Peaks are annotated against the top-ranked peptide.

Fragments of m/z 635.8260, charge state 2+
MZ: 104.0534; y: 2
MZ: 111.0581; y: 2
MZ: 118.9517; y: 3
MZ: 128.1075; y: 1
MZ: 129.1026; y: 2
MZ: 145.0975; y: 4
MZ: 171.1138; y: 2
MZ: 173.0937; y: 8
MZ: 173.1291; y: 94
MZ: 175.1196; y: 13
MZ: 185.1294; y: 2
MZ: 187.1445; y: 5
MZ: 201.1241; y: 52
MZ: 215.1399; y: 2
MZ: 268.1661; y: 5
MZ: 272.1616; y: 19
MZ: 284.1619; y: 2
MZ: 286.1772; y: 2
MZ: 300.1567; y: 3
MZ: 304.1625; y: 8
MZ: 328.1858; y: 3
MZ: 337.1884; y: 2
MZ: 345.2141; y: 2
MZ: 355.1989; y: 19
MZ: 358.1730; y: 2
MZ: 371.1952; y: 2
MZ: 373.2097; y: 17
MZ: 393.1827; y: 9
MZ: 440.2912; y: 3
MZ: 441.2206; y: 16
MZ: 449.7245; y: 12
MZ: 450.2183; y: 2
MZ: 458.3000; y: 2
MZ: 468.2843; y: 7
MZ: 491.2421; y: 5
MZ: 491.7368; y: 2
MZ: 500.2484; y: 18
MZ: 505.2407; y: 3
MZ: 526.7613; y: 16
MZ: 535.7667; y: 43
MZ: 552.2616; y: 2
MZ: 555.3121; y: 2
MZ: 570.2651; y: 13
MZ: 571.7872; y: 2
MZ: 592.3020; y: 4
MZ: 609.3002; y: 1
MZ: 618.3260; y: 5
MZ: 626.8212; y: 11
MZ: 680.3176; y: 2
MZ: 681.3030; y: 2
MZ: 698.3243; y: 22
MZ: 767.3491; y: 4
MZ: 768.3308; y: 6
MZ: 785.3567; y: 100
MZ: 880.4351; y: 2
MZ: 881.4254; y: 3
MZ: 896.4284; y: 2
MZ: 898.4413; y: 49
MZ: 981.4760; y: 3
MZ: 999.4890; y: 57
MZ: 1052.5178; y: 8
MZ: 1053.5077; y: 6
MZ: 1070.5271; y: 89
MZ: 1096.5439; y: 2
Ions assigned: 175.12 -> y1, 304.16 -> y2, 441.22 -> y3, 570.27 -> y4, 698.32 -> y5, 785.36 -> y6, 393.18 -> y6^2+, 898.44 -> y7, 449.72 -> y7^2+, 999.49 -> y8, 500.25 -> y8^2+, 1070.53 -> y9, 535.77 -> y9^2+, 201.12 -> b2, 272.16 -> b3, 373.21 -> b4, 680.32 -> y5-H2O, 681.30 -> y5-NH3, 767.35 -> y6-H2O, 768.33 -> y6-NH3, 880.44 -> y7-H2O, 981.48 -> y8-H2O, 491.24 -> y8-H2O^2+, 491.74 -> y8-NH3^2+, 1052.52 -> y9-H2O, 1053.51 -> y9-NH3, 526.76 -> y9-H2O^2+, 355.20 -> b4-H2O, 468.28 -> b5-H2O, 555.31 -> b6-H2O, 173.13 -> a2, 345.21 -> a4, 626.82 -> parent-H2O^2+, 145.10 -> int(AT-CO), 173.09 -> int(AT), 185.13 -> int(IA), 187.14 -> int(TL-CO), 215.14 -> int(TL), 268.17 -> int(IAT-H2O), 286.18 -> int(IAT)
Peptide call: SIATLSQEHER, probability 99%
Theoretical neutral mass: 1269.6313 Da; Share of listed intensity explained: 93%; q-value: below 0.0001; Source protein: Methyl-accepting chemotaxis protein (DVU_1884, Q72AV6); Organism: Nitratidesulfovibrio vulgaris

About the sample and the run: The study covers Nitratidesulfovibrio vulgaris str. Hildenborough and Methanococcus maripaludis S2. Sample conditions: material: whole cells; medium: CCMA medium, anaerobic, 37 °C; time: stationary phase. Digest: trypsin. Precursors were fragmented using HCD; instrument: Orbitrap Exploris 480.